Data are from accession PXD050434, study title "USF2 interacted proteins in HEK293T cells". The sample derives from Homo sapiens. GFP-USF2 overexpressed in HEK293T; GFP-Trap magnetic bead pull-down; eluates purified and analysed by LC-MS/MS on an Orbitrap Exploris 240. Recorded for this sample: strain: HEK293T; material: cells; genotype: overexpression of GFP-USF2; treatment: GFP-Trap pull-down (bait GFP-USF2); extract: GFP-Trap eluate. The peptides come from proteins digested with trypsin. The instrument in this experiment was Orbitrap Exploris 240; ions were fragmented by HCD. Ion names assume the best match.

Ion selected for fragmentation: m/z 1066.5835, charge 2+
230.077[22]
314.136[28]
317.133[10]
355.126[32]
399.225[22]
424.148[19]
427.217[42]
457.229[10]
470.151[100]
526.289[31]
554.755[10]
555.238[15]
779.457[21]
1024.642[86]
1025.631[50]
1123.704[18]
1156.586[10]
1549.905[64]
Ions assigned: y9 (1024.64), y10 (1123.70), y14 (1549.91), b3 (355.13), b4 (470.15), internal-ND (230.08), internal-PTD (314.14), internal-DIPT (427.22), internal-PTDLV (526.29)
Potential peptides:
* (pyro)-QENDIPTDLVPVNLLLEVK: fairly high, 90%
Chemical formula: C96H158N22O32 | Share of listed intensity explained: 72% | Bond coverage: 5 of 18 | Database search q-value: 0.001 | Residues the ladder does not order: Q1-N3, P6-L9, P11-K19